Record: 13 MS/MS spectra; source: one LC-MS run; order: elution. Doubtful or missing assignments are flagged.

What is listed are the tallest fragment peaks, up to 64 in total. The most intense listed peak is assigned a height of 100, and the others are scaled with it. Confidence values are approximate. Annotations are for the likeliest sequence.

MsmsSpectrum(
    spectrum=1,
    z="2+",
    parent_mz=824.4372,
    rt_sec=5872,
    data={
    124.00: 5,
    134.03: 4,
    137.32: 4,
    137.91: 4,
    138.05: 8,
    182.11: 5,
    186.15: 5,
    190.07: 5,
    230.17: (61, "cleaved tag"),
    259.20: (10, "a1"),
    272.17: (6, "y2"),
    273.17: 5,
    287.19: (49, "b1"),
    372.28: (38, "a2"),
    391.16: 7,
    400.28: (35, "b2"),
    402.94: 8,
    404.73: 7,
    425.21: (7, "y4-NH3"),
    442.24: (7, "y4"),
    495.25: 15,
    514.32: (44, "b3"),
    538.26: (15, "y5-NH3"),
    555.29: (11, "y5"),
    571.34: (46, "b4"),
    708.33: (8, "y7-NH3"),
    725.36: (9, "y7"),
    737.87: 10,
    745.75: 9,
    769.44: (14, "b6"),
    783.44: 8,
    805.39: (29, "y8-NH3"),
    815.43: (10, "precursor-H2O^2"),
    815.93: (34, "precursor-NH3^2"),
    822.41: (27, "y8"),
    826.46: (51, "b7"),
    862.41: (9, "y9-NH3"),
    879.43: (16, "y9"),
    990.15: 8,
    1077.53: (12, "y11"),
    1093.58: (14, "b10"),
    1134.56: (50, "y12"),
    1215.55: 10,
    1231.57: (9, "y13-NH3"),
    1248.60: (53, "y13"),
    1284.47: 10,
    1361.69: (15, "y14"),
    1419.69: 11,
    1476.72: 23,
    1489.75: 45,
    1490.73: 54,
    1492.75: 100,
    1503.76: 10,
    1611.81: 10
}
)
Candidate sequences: {"[+229.1629]-GLNGPTGPP[+15.9949]GP[+15.9949]P[+15.9949]GPR": "more likely than not, 70%", "other": "less likely, 30%"}
Measured neutral mass: 1646.860 Da

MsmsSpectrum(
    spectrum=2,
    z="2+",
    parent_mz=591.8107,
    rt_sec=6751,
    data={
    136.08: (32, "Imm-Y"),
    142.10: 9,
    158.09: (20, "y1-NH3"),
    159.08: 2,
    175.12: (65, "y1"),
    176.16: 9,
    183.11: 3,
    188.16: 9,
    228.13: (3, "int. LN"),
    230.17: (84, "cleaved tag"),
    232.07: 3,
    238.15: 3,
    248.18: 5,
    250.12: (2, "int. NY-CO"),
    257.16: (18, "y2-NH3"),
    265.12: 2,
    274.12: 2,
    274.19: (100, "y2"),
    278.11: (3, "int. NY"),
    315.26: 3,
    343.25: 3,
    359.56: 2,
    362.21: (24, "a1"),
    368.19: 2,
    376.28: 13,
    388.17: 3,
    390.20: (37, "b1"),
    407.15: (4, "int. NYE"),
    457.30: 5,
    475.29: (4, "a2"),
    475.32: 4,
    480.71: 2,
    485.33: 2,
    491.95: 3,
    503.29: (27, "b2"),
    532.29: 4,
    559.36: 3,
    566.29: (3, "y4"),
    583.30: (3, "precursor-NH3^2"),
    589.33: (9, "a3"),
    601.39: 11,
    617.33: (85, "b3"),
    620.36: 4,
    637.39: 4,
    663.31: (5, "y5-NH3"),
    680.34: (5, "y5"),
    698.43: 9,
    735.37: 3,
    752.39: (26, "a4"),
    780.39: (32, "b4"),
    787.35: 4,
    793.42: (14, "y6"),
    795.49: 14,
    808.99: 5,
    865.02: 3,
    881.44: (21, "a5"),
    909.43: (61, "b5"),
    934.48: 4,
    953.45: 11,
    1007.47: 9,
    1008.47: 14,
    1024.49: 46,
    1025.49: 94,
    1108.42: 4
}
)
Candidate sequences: {"[+229.1629]-C[+57.0215]LNYEVR": "almost certain, 99%"}
Modified residues: a TMT 6/10/11-plex tag on the N-terminus and carbamidomethylation on C1
From protein: Mucin-5AC (MUC5AC, P98088)
Measured neutral mass: 1181.607 Da

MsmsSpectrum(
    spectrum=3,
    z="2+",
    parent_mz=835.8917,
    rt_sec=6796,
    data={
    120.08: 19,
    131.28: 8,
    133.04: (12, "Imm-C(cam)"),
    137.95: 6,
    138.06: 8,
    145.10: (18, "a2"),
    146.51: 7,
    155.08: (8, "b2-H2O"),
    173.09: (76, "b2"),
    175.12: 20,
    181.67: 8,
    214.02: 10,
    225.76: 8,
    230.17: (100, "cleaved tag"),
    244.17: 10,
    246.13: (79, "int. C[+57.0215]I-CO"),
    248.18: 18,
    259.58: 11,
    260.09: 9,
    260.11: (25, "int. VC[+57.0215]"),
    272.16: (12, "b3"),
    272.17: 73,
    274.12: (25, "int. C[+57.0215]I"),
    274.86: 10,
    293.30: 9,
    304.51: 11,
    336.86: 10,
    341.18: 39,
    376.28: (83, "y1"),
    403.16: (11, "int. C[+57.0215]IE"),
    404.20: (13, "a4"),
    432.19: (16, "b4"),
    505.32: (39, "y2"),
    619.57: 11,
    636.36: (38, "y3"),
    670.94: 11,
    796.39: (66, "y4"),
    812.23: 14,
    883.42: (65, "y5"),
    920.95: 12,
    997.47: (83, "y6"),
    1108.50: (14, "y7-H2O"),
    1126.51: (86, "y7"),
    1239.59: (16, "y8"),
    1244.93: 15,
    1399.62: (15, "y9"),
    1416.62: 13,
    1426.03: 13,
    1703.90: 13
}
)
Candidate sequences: {"TAVC[+57.0215]IENSC[+57.0215]MEK[+229.1629]": "almost certain, 99%"}
Modified residues: carbamidomethylation on C4, carbamidomethylation on C9 and a TMT 6/10/11-plex tag on K12
From protein: Periostin (POSTN, Q15063)
Measured neutral mass: 1669.769 Da

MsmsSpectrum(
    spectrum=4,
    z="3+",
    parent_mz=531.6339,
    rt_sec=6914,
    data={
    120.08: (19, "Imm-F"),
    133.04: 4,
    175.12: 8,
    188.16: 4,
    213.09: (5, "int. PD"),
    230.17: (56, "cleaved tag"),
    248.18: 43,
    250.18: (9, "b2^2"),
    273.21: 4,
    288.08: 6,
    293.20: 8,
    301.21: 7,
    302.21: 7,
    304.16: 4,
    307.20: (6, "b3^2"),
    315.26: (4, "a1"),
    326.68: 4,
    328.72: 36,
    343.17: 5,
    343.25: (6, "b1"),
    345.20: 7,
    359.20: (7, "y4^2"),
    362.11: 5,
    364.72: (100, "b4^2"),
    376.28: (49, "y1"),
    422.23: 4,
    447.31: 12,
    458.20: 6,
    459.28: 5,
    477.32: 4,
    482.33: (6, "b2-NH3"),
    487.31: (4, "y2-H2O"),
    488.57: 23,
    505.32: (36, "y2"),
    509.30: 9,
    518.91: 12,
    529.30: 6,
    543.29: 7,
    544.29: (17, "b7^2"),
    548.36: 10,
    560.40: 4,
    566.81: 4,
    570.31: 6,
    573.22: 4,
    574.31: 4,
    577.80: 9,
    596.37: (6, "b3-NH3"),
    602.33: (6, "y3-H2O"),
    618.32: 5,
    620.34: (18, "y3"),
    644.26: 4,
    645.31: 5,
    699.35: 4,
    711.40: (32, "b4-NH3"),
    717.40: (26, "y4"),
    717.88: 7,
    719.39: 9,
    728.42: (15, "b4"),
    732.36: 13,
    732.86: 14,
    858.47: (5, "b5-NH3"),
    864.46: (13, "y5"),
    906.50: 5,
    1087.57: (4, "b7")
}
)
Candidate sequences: {"[+229.1629]-LRNDFPDEK[+229.1629] with an M+1 precursor": "almost certain, 99%"}
Modified residues: a TMT 6/10/11-plex tag on the N-terminus and a TMT 6/10/11-plex tag on K9
From protein: Glycerophosphodiester phosphodiesterase 1 (GDE1, Q9NZC3)
Measured neutral mass: 1591.880 Da (M+1 peak)

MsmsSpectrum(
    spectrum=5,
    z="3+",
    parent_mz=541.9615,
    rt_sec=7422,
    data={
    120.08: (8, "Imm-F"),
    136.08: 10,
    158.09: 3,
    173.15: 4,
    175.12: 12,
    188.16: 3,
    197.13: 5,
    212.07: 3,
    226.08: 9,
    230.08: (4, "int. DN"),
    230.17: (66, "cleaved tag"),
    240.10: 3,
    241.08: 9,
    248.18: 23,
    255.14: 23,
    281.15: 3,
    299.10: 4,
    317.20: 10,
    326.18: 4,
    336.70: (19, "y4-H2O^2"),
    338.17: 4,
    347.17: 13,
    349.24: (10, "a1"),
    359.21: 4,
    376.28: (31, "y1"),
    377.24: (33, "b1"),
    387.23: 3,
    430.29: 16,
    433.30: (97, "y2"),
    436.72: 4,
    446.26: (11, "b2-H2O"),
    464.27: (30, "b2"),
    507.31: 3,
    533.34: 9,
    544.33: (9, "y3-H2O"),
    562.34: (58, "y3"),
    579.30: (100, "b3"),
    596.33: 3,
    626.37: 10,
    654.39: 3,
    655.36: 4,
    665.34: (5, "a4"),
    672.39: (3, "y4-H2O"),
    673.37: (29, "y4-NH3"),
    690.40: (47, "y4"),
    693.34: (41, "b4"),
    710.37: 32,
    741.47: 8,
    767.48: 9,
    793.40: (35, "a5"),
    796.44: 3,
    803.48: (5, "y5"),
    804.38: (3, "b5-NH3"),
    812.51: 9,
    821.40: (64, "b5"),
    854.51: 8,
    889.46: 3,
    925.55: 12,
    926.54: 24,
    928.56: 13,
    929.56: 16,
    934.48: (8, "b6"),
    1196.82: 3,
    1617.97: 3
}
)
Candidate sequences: {"[+229.1629]-FSDNQLQEGK[+229.1629]": "almost certain, 99%"}
Modified residues: a TMT 6/10/11-plex tag on the N-terminus and a TMT 6/10/11-plex tag on K10
From protein: Transgelin-2 (TAGLN2, P37802)
Measured neutral mass: 1622.863 Da

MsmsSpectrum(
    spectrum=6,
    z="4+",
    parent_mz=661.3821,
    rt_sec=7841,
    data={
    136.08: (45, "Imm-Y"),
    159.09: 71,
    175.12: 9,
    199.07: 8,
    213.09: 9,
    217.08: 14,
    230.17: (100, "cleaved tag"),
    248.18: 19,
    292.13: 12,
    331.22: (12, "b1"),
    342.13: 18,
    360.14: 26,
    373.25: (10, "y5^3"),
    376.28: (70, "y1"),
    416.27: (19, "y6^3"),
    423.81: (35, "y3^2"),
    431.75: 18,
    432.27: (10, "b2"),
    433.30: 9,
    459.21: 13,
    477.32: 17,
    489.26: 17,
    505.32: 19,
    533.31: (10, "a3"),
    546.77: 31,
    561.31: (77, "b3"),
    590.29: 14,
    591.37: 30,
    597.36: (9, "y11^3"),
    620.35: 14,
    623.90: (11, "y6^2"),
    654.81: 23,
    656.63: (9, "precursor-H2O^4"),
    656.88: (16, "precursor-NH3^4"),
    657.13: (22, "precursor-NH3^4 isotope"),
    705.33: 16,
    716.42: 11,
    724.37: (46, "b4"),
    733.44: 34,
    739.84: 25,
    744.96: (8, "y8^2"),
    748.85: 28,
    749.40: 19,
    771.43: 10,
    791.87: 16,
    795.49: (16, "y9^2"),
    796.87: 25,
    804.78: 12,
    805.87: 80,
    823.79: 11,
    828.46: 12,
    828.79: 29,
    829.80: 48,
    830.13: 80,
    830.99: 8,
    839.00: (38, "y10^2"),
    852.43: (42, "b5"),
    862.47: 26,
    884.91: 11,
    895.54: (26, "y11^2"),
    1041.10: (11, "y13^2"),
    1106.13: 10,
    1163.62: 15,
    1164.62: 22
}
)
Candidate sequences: {"[+229.1629]-TTEYQLSTLEERDIK[+229.1629]K[+229.1629] with an M+1 precursor": "almost certain, 99%"}
Modified residues: a TMT 6/10/11-plex tag on the N-terminus, a TMT 6/10/11-plex tag on K15 and a TMT 6/10/11-plex tag on K16
From protein: Keratin, type I cytoskeletal 20 (KRT20, P35900)
Measured neutral mass: 2641.499 Da (M+1 peak)

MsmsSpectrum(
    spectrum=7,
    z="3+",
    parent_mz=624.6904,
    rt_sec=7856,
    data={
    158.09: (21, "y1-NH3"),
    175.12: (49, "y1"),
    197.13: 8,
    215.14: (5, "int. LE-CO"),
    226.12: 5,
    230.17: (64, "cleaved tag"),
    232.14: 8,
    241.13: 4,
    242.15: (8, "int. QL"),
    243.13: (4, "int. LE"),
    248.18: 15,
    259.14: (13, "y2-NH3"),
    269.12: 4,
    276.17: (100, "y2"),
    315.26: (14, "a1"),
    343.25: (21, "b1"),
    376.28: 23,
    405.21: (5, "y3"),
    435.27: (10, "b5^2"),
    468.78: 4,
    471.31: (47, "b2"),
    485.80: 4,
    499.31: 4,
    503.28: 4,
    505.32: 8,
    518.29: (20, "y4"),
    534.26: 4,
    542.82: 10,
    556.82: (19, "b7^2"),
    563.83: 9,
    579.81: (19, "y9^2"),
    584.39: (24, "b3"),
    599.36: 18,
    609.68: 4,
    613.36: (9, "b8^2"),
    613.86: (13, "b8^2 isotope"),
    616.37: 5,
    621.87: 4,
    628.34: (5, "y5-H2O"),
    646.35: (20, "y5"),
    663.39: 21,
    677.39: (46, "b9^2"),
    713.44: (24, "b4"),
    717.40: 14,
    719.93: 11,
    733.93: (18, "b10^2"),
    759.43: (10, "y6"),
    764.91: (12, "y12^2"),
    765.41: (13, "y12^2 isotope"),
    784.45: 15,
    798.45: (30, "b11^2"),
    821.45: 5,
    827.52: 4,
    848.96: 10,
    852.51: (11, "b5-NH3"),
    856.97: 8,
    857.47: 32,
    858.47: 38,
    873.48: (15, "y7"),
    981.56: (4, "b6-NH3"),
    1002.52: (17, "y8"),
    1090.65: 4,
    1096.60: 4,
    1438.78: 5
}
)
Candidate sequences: {"[+229.1629]-LQLERQ[+0.9840]NLQLETR with an M+1 precursor": "highly likely, 85%", "[+229.1629]-LQLERQN[+0.9840]LQLETR with an M+1 precursor": "less likely, 5%"}
Modified residues: a TMT 6/10/11-plex tag on the N-terminus and deamidation on Q6
From protein: Periplakin (PPL, O60437)
Measured neutral mass: 1871.049 Da (M+1 peak)

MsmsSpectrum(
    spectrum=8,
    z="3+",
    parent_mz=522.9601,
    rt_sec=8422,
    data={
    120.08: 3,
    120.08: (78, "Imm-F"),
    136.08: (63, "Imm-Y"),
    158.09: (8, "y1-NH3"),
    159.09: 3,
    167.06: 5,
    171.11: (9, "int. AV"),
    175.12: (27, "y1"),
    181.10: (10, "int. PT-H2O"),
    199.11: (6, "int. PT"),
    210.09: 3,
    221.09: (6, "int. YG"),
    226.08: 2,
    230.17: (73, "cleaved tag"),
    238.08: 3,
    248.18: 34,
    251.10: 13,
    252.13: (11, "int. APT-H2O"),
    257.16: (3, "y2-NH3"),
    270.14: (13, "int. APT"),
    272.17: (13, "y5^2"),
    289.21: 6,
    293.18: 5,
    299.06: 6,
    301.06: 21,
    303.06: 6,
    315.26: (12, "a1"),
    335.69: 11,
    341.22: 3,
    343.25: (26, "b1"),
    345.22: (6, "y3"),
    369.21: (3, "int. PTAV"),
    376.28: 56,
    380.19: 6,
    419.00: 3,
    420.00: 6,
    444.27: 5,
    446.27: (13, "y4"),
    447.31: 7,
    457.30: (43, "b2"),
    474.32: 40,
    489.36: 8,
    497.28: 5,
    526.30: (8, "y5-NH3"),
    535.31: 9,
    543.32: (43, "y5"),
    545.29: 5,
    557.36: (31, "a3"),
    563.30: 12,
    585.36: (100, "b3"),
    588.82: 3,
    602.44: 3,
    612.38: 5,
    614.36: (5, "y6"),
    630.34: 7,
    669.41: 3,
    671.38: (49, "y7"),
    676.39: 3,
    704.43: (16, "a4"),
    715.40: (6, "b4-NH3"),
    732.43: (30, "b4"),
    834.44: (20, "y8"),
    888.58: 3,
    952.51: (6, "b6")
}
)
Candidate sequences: {"[+229.1629]-INQFYGAPTAVR with an M+1 precursor": "almost certain, 99%"}
Modified residues: a TMT 6/10/11-plex tag on the N-terminus
From protein: Acetyl-coenzyme A synthetase 2-like, mitochondrial (ACSS1, Q9NUB1)
Measured neutral mass: 1565.858 Da (M+1 peak)

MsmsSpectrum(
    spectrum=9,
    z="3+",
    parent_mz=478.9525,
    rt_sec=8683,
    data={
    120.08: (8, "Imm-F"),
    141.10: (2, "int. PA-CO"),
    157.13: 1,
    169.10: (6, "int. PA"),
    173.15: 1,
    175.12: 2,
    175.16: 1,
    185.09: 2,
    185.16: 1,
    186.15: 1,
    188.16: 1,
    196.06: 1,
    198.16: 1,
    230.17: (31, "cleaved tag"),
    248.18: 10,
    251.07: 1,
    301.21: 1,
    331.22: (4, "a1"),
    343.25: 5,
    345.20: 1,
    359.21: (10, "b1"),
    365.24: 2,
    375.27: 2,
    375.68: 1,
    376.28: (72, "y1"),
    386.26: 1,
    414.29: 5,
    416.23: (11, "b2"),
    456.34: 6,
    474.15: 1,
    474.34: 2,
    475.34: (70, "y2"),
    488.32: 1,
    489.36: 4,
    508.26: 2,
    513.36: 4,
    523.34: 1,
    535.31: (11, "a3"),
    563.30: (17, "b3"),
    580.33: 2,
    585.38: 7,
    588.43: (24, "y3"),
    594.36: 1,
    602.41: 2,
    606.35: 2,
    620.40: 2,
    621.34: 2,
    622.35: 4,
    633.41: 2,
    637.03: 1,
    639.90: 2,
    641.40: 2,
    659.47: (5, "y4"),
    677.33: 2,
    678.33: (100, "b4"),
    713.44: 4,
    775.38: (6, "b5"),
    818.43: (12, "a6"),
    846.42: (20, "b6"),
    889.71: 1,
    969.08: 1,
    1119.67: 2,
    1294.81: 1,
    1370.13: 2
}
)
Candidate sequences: {"[+229.1629]-EGFDPAIVK[+229.1629] with an M+1 precursor": "almost certain, 99%"}
Modified residues: a TMT 6/10/11-plex tag on the N-terminus and a TMT 6/10/11-plex tag on K9
From protein: Long-chain fatty acid transport protein 4 (SLC27A4, Q6P1M0)
Measured neutral mass: 1433.836 Da (M+1 peak)

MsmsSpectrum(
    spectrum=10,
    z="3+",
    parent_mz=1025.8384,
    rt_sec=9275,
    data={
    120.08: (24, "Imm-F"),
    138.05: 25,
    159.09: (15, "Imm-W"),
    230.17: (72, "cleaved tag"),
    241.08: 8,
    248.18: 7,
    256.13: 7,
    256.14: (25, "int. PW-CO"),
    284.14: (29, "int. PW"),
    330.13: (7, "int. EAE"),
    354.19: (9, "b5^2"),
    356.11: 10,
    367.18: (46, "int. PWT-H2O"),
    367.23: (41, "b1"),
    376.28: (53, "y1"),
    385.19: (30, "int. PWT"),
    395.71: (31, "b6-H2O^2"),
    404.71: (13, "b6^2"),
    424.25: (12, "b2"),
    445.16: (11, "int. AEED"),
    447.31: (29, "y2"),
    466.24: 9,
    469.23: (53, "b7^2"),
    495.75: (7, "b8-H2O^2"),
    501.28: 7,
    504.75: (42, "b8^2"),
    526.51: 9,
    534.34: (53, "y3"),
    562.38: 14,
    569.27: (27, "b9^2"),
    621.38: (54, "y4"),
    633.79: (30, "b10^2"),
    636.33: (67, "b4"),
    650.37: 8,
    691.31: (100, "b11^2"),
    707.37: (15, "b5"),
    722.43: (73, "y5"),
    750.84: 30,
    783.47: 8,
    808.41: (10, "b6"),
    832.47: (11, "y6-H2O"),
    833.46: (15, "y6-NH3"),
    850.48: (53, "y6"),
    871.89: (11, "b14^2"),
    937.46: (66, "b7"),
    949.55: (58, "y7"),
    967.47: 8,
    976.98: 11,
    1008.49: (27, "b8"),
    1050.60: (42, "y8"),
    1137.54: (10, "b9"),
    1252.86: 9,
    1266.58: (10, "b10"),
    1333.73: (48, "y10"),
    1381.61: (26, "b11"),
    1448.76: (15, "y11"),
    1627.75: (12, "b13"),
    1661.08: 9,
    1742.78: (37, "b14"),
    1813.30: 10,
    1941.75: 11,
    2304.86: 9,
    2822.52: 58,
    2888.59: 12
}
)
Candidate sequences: {"[+229.1629]-HGPDATEAEEDFVDPWTVQTSSAK[+229.1629]": "almost certain, 99%"}
Modified residues: a TMT 6/10/11-plex tag on the N-terminus and a TMT 6/10/11-plex tag on K24
From protein: Tryptophan--tRNA ligase, cytoplasmic (WARS1, P23381)
Measured neutral mass: 3074.493 Da

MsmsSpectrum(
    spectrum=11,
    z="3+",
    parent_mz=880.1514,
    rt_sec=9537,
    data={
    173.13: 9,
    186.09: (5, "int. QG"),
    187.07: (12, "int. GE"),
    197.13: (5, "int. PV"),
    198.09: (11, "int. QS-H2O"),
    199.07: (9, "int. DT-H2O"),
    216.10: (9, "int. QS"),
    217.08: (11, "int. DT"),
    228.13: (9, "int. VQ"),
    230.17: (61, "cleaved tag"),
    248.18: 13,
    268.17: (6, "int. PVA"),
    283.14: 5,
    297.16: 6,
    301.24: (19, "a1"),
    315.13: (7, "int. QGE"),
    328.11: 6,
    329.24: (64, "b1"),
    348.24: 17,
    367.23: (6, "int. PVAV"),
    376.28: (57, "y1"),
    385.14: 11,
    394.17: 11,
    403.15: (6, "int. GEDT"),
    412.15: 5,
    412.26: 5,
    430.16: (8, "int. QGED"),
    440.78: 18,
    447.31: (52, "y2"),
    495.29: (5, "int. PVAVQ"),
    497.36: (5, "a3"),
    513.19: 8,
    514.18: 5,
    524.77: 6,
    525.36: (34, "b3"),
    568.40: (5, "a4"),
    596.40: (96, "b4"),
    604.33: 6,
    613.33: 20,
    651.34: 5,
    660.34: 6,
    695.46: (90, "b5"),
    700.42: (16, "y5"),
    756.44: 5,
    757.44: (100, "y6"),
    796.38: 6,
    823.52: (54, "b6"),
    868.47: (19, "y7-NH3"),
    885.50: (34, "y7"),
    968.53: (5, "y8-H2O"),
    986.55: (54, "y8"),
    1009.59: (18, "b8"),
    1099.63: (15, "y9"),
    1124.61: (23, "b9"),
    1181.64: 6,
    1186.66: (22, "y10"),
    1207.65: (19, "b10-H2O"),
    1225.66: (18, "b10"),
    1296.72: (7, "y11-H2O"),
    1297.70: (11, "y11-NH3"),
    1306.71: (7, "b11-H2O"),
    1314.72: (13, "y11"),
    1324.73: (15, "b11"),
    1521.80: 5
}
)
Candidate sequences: {"[+229.1629]-VPVAVQGEDTVQSLTQGD[-18.0106]GVAK[+229.1629]": "highly likely, 85%", "other": "less likely, 15%"}
Modified residues: a TMT 6/10/11-plex tag on the N-terminus, dehydration on D18 and a TMT 6/10/11-plex tag on K22
From protein: Complement C3 (C3, P01024)
Measured neutral mass: 2637.432 Da

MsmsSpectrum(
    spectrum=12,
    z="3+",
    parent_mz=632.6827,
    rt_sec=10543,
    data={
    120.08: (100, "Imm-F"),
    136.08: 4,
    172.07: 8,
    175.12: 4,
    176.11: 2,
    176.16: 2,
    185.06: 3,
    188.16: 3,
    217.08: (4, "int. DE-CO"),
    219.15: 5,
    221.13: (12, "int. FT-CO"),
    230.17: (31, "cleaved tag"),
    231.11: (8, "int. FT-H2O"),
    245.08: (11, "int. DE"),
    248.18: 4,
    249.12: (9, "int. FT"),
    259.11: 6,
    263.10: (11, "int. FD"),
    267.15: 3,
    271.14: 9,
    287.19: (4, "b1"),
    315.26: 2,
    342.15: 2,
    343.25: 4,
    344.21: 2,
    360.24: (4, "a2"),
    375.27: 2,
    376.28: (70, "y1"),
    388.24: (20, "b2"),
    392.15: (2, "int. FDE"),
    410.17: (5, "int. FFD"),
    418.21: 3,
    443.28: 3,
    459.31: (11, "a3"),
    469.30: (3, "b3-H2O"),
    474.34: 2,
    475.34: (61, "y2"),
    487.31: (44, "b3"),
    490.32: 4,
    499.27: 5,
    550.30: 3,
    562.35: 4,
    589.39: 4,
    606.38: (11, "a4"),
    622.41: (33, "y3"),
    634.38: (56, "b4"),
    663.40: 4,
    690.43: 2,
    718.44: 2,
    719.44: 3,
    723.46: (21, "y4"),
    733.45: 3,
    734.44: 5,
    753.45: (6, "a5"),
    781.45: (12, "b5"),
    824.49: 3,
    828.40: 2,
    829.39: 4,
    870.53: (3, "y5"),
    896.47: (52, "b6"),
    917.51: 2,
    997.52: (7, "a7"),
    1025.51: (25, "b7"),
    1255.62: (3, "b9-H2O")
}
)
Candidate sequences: {"[+229.1629]-GTVFFDEFTFVK[+229.1629] with an M+1 precursor": "almost certain, 99%"}
Modified residues: a TMT 6/10/11-plex tag on the N-terminus and a TMT 6/10/11-plex tag on K12
From protein: Pantetheinase (VNN1, O95497)
Measured neutral mass: 1895.026 Da (M+1 peak)

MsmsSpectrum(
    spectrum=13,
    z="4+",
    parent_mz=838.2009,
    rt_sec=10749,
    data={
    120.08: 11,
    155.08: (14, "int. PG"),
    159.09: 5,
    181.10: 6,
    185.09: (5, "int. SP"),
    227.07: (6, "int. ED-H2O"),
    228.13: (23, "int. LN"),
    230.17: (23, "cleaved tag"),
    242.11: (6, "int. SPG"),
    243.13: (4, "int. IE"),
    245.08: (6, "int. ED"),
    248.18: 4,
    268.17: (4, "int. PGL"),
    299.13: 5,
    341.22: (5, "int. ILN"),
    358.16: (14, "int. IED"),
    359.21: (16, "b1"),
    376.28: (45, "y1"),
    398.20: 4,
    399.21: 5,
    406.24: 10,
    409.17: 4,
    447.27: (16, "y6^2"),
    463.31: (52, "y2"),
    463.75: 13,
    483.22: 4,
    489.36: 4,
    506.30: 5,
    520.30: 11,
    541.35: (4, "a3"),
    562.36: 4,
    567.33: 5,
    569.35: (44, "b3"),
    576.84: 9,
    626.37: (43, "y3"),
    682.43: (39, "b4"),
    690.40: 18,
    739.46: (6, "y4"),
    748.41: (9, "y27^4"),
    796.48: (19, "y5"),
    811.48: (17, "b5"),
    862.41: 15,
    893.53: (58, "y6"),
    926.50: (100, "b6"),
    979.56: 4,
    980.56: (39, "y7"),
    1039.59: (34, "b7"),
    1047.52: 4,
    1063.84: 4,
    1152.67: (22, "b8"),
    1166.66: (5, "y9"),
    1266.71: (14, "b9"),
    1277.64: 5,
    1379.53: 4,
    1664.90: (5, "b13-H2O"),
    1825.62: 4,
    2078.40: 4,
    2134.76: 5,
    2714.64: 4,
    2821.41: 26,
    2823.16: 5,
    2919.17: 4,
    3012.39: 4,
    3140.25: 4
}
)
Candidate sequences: {"[+229.1629]-EPIIEDILNLESSPTASGSSVSPGLYSK[+229.1629] with an M+1 precursor": "almost certain, 99%"}
Modified residues: a TMT 6/10/11-plex tag on the N-terminus and a TMT 6/10/11-plex tag on K28
From protein: Fermitin family homolog 1 (FERMT1, Q9BQL6)
Measured neutral mass: 3348.774 Da (M+1 peak)

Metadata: Taxon: Homo sapiens. Sample details: material: lung tissue; clinical group: never-smoker lung adenocarcinoma without EGFR or ALK alteration; extract: tryptic peptides, high-pH reversed-phase fraction, global proteome; fraction: 13. Enzyme: trypsin. Fragmentation: HCD; instrument: Q Exactive.